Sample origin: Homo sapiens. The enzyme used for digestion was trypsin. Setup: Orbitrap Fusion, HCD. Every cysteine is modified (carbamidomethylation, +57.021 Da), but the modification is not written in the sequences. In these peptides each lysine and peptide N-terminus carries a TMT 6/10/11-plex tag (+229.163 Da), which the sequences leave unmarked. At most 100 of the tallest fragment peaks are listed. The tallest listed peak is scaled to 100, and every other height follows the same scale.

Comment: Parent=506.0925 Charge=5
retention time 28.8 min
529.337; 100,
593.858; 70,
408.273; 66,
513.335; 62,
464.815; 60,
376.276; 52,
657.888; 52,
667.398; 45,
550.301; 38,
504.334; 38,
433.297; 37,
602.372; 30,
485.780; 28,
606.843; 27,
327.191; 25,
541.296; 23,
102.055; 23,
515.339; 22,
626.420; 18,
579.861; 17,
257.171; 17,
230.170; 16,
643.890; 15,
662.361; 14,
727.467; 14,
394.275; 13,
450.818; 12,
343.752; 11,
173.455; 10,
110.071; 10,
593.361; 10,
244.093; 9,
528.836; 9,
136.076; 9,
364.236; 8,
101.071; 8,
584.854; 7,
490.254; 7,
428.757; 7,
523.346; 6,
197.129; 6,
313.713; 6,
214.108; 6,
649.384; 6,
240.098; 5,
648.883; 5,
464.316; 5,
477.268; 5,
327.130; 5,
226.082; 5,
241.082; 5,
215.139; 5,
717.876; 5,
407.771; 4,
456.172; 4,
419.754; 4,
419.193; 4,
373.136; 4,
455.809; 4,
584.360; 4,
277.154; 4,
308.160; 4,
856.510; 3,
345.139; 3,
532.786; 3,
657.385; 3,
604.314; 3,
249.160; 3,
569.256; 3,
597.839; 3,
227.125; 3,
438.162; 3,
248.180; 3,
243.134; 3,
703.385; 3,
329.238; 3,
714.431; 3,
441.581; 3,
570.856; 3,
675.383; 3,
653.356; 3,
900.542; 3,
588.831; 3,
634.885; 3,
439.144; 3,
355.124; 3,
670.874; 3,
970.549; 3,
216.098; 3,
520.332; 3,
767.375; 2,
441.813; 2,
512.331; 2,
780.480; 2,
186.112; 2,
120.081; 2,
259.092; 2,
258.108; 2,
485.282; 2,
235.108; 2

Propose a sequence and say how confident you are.
VKELEEQLENETLHK (confidence 99%)

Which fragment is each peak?
imm. Q = 101.071, imm. E = 102.055, imm. H = 110.071, TL-18 internal = 197.129, TL internal = 215.139, EN-28 internal = 216.098, EN-18 internal = 226.082, cleaved tag = 230.170, EQ-18 internal = 240.098, EE-18 internal = 241.082, EL internal = 243.134, EN internal = 244.093, y2(2+) = 257.171, EQ internal = 258.108, EE internal = 259.092, y3(2+) = 313.713, NET-18 internal = 327.130, b1 = 329.238, b2(2+) = 343.752, NET internal = 345.139, ENE-18 internal = 355.124, y4(2+) = 364.236, ENE internal = 373.136, y1 = 376.276, b3(2+) = 408.273, y5-18(2+) = 419.754, y5(2+) = 428.757, b4-18(2+) = 455.809, b4(2+) = 464.815, y6-17(2+) = 477.268, y6(2+) = 485.780, y2 = 513.335, b5-18(2+) = 520.332, b5(2+) = 529.337, y7-18(2+) = 541.296, y7(2+) = 550.301, b6-18(2+) = 584.854, b6(2+) = 593.858, y8-18(2+) = 597.839, y8(2+) = 606.843, y3 = 626.420, b7-18(2+) = 648.883, b7-18(2+) M+1 = 649.384, b7(2+) = 657.888, y9-17(2+) = 662.361, y9(2+) = 670.874, b8(2+) = 714.431, y4 = 727.467, y5 = 856.510, y6 = 970.549

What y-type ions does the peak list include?
y1, y2, y3, y4, y5, y6, y7, y8 and y9.

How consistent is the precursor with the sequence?
Error -1.9 ppm vs. calculated m/z 506.0935.